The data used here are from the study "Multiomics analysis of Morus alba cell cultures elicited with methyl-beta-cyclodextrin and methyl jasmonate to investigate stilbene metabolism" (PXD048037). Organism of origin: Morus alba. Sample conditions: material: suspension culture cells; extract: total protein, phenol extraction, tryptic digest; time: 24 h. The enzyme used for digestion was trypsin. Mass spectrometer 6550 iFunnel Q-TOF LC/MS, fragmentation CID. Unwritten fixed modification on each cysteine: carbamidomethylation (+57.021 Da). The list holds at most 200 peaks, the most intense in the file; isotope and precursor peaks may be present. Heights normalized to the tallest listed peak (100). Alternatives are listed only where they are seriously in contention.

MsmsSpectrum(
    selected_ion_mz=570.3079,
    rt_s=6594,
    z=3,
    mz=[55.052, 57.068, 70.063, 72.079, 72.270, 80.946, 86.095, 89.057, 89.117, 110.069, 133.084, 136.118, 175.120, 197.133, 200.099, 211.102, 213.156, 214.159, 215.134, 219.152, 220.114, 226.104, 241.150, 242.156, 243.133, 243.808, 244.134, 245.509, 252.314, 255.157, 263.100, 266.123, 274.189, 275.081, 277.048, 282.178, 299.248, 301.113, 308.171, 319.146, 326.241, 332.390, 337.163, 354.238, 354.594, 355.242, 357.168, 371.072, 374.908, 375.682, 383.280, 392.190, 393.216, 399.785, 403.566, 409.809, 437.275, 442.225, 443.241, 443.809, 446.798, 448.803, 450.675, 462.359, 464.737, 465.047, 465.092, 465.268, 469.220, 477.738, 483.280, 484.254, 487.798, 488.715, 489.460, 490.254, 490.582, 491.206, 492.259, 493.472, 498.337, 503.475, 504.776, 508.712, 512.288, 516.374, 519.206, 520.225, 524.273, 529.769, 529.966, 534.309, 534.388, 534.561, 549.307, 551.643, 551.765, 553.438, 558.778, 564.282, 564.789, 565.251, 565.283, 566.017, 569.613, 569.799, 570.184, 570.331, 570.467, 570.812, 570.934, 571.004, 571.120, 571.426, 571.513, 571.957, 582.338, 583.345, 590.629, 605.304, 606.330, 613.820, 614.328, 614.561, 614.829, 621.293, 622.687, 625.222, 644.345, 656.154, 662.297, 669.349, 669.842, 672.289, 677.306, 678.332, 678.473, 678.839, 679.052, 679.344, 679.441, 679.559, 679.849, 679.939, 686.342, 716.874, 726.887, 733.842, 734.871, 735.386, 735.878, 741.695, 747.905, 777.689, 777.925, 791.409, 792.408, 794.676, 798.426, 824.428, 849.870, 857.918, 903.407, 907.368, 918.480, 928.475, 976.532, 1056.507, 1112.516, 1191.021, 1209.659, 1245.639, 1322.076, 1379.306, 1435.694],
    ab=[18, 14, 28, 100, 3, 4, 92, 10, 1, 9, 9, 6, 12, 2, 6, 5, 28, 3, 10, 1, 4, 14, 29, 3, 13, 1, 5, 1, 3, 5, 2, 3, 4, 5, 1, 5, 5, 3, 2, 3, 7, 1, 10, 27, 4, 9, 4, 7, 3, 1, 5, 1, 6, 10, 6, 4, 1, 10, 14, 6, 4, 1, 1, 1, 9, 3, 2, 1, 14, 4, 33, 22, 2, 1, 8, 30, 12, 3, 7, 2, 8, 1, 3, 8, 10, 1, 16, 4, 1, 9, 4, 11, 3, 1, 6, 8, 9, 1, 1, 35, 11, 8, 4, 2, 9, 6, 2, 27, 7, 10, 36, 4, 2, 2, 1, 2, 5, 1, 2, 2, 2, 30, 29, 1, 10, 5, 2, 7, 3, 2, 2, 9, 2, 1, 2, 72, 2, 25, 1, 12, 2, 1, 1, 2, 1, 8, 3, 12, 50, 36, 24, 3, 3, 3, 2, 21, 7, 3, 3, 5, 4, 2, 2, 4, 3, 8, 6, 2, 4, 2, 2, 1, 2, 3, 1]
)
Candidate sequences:
  [Formyl]-LVLEVAQHLGESMVR: 85%
Modifications: formylation on the N-terminus
Molecular formula: C74H125N21O23S
Calculated monoisotopic mass: 1707.8978 Da
Matched intensity: 46%
Backbone bonds with an ion: 12 of 14
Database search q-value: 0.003
Measured neutral mass: 1707.902 Da
Order taken from the database: L1-V2, S12-M13
Peak labels: 72.08 -> imm V, 86.10 -> imm L/I, 110.07 -> imm H, 175.12 -> y_1, 213.16 -> a_2, 214.16 -> a_2 iso1, 241.15 -> b_2, 243.13 -> int. LE, 266.12 -> int. QH, 274.19 -> y_2, 308.17 -> int. HLG, 326.24 -> a_3, 337.16 -> int. AQH, 354.24 -> b_3, 355.24 -> b_3 iso1, 464.74 -> y_8²⁺, 465.27 -> b_4-H2O, 483.28 -> b_4, 490.25 -> y_13³⁺, 492.26 -> y_4, 564.28 -> y_10²⁺, 564.79 -> y_10²⁺ iso1, 582.34 -> b_5, 583.35 -> b_5 iso1, 605.30 -> y_11-NH3²⁺, 613.82 -> y_11²⁺, 621.29 -> y_5, 644.35 -> b_12-NH3²⁺, 669.35 -> y_12-H2O²⁺, 678.33 -> y_6, 734.87 -> y_13²⁺, 791.41 -> y_7, 792.41 -> y_7 iso1, 928.48 -> y_8, 1056.51 -> y_9